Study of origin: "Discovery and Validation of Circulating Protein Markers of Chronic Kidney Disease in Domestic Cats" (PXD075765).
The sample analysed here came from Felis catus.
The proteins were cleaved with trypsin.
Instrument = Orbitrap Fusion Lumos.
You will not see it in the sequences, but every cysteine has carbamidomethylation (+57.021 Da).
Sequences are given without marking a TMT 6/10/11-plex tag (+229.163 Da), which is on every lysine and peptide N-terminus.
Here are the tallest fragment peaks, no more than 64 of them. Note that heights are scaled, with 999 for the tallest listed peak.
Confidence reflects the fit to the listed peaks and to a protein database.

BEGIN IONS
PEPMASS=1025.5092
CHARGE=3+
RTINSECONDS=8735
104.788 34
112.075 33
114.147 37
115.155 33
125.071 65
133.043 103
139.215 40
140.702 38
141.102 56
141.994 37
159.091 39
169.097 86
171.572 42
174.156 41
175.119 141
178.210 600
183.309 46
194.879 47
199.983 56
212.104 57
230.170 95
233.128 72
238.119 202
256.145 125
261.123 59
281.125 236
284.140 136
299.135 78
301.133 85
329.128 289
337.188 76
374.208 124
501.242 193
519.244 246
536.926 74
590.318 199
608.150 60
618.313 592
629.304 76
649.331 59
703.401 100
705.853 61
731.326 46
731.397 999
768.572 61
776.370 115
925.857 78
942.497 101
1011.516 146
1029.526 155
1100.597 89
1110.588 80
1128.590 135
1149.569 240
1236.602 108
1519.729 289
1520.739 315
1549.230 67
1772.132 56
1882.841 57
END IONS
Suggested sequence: ECVLPNSVPACVPWSPYLFQPNDR
Certainty: very high
Alternatives: none
Modifications: only the fixed ones
Formula: C136[13C]4H209N34[15N]O39S2
Intensity explained: 74%
Backbone bonds with an ion: 13 of 23
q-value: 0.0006
Source protein: Acrosin (CFI, A0ABI7ZBP8)
Assigned peaks:
731.397 b4
618.313 b3
1520.739 y12 13C
1519.729 y12
329.128 internal-PAC
519.244 b2
1149.569 y9
281.125 internal-PNS-H2O
590.318 a3
501.242 y4
1029.526 b7
1011.516 b7-H2O
175.119 y1
284.140 internal-PW
1128.590 b8
256.145 internal-PW-CO
374.208 internal-PYL
776.370 y6
1236.602 y10
133.043 imm C(cam)
942.497 b6
703.401 a4
230.170 cleaved tag
1100.597 a8
169.097 internal-PA
1110.588 b8-H2O
299.135 internal-PNS
629.304 y5
233.128 internal-PY-CO
649.331 internal-PYLFQ
261.123 internal-PY
212.104 internal-PN
141.102 internal-PA-CO
159.091 imm W